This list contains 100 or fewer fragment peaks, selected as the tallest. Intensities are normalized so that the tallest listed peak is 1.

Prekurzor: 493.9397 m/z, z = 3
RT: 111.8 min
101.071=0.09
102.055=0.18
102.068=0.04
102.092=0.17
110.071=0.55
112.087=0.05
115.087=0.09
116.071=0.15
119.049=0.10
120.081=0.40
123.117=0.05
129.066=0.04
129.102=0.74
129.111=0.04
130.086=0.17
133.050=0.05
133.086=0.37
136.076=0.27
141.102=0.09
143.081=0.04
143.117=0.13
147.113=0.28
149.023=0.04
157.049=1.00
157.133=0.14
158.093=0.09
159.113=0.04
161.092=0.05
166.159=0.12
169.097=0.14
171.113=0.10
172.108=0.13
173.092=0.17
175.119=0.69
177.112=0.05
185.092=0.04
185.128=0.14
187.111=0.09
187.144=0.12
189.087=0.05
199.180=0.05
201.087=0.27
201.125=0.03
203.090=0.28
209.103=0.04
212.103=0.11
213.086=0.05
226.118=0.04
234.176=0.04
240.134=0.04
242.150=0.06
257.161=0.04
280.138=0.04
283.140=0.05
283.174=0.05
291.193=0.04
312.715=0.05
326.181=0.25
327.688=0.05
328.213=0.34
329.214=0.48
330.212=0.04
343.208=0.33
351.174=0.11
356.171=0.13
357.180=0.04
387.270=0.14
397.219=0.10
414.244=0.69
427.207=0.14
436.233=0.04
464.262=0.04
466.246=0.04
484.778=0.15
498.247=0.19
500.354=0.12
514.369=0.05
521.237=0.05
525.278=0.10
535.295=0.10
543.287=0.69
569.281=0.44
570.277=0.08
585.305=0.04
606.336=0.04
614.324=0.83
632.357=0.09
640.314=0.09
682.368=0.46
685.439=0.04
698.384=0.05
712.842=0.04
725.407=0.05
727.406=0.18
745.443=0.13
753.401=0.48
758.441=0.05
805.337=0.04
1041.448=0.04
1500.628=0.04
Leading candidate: FAHAAALAIAEAPAR
How sure: 99%
Other possibilities: none in contention
Mods: none; Cleavages seen: 11 of 14
Marked peaks: [(102.055, "immonium E"), (110.071, "immonium H"), (112.087, "immonium R-NH3"), (115.087, "internal AA-CO"), (120.081, "immonium F"), (141.102, "internal AP-CO"), (143.081, "internal AA"), (157.133, "internal AL-CO"), (158.093, "y(1)-NH3"), (169.097, "internal AP"), (172.108, "y(3)^2+"), (173.092, "internal AE-CO"), (175.119, "y(1)"), (185.128, "internal AL"), (201.087, "internal AE"), (209.103, "internal AH"), (240.134, "internal APA"), (280.138, "internal AHA"), (326.181, "y(3)-NH3"), (343.208, "y(3)"), (351.174, "internal AHAA"), (356.171, "b(3)"), (397.219, "y(4)-NH3"), (414.244, "y(4)"), (427.207, "b(4)"), (498.247, "b(5)"), (525.278, "y(5)-H2O"), (543.287, "y(5)"), (569.281, "b(6)"), (614.324, "y(6)"), (682.368, "b(7)"), (725.407, "a(8)"), (727.406, "y(7)"), (753.401, "b(8)")]

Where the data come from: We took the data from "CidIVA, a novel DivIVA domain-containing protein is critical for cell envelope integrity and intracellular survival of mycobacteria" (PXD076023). The sample: organism: Mycobacterium smegmatis; material: cell lysate immunoprecipitate; treatment: anti-FLAG pull-down; time: 12 h growth. Enzyme used for proteolysis: trypsin. Spectra were recorded on orbitrap using HCD fragmentation.